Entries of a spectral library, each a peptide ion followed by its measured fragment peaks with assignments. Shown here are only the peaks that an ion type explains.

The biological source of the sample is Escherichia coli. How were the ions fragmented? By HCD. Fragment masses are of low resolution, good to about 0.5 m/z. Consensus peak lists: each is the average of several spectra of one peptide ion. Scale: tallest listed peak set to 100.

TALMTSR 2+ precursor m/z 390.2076
- (607.42 100) (y5+)
- (494.28 75) (y4+)
- (363.26 38) (y3+)
- (608.43 30) (y5+ isotope)
- (678.43 23) (y6+)
- (495.21 16) (y4+ isotope)
- (346.18 13) (y3-NH3+)
- (245.13 11) (y2-NH3+)
- (477.29 11) (y4-NH3+)
- (476.33 9) (y4-H2O+)
- (262.15 9) (y2+)
- (286.22 8) (b3+)
- (679.50 5) (y6+ isotope)
- (364.24 5) (y3+ isotope)
- (417.26 4) (b4+)
- (345.25 3) (y3-H2O+)
Probability: 99%

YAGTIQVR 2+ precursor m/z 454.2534
- (673.41 100) (y6+)
- (235.09 15) (b2+)
- (515.35 14) (y4+)
- (674.36 13) (y6+ isotope)
- (616.43 8) (y5+)
- (726.48 7) (y7-H2O+)
- (655.39 6) (y6-H2O+)
- (385.27 3) (y3-NH3+)
- (292.14 3) (b3+)
- (257.19 2) (y2-NH3+)
- (158.09 2) (y1-NH3+)
- (516.25 2) (y4+ isotope)
- (375.16 2) (b4-H2O+)
Probability: 99%

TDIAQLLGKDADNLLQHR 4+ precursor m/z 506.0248
- (690.43 100) (y12++)
- (553.39 87) (y4+)
- (541.16 62) (y9++ or y14+++)
- (634.00 60) (y11++)
- (564.73 54) (y15+++)
- (1081.56 51) (y9+)
- (666.50 46) (y5+)
- (440.14 39) (y3+)
- (535.38 39) (y4-H2O+)
- (217.04 35) (b2+)
- (966.36 32) (y8+)
- (1266.57 26) (y11+)
- (401.29 26) (b4+)
- (529.20 23) (b5+)
- (895.48 23) (y7+)
- (846.74 22) (y15++ or b16-H2O++)
- (780.54 22) (y6+)
- (811.26 22) (y14++)
- (1379.75 21) (y12+)
- (554.26 20) (y4+ isotope)
- (330.32 17) (b3+)
- (1082.63 15) (y9+ isotope)
Probability: 99%